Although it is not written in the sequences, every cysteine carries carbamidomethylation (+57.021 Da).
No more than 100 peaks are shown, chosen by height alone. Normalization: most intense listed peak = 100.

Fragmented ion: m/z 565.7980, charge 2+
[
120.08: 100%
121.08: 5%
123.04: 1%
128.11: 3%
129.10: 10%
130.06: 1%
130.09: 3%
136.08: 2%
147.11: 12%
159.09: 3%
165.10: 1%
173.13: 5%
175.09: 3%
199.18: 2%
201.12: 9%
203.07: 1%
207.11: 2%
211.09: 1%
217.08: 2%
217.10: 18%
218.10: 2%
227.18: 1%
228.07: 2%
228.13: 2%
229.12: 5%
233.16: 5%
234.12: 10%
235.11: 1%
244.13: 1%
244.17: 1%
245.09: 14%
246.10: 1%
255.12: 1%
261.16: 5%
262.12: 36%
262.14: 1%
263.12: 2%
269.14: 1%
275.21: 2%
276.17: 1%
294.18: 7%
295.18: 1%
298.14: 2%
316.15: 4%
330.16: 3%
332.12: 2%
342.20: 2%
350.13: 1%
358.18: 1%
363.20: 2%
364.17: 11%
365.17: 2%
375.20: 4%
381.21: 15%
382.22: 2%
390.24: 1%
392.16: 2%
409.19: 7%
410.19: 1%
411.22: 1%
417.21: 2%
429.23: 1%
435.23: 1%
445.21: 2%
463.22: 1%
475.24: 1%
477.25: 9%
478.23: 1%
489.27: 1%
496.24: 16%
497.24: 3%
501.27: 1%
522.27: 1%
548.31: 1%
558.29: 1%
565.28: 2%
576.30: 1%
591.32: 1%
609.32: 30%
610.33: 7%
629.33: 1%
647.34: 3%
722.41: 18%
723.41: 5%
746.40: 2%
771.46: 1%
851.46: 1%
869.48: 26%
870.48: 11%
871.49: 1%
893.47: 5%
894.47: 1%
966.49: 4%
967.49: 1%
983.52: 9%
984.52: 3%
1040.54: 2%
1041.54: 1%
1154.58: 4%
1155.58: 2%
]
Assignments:
* 147.11 = y1 +K
* 294.18 = y2 +F
* 381.21 = y3 +S
* 496.24 = y4 +D
* 609.32 = y5 +I
* 722.41 = y6 +L
* 869.48 = y7 +F
* 983.52 = y8 +N
* 262.12 = b2 +FN
* 409.19 = b3 +F
* 522.27 = b4 +L
* 129.10 = y1-H2O
* 130.09 = y1-NH3
* 276.17 = y2-H2O
* 363.20 = y3-H2O
* 478.23 = y4-H2O
* 591.32 = y5-H2O
* 851.46 = y7-H2O
* 966.49 = y8-NH3
* 245.09 = b2-NH3
* 392.16 = b3-NH3
* 234.12 = a2
* 199.18 = int LI-CO
* 201.12 = int ID-CO
* 203.07 = int DS
* 207.11 = int SF-CO
* 217.10 = int SF-H2O
* 227.18 = int LI
* 229.12 = int ID
* 233.16 = int FL-CO
* 235.11 = int SF
* 261.16 = int FL
* 298.14 = int IDS-H2O
* 316.15 = int IDS
* 332.12 = int DSF-H2O
* 342.20 = int LID
* 350.13 = int DSF
* 375.20 = int NFL
* 429.23 = int LIDS
* 463.22 = int IDSF
* 489.27 = int FLID
* 120.08 = immonium F
* 121.08 = immonium F isotope
* 218.10 = int SF-H2O isotope
* 246.10 = b2-NH3 isotope
* 263.12 = b2 isotope
* 295.18 = y2 isotope
* 382.22 = y3 isotope
* 410.19 = b3 isotope
* 497.24 = y4 isotope
* 610.33 = y5 isotope
* 723.41 = y6 isotope
* 870.48 = y7 isotope
* 967.49 = y8-NH3 isotope
* 984.52 = y8 isotope
Peptide call: FNFLIDSFK (prob. 0.99)
Modified residues: none
Bond coverage: 8 of 8
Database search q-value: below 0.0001
Organism: Entamoeba histolytica
Order not fixed by the main ion series: none

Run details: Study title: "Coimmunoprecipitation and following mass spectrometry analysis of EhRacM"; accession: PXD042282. The sample originates from Entamoeba histolytica HM-1:IMSS. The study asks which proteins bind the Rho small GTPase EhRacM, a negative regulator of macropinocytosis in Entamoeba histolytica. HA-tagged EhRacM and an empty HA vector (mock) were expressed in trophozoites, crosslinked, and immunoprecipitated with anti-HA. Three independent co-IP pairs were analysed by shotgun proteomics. Conditions of this sample: strain: HM-1:IMSS; material: trophozoites; genotype: HA-EhRacM overexpression; treatment: DSP crosslinking; medium: BIS medium; extract: anti-HA co-immunoprecipitation eluate. The proteins were cleaved with trypsin. Acquisition instrument: Orbitrap Fusion Lumos.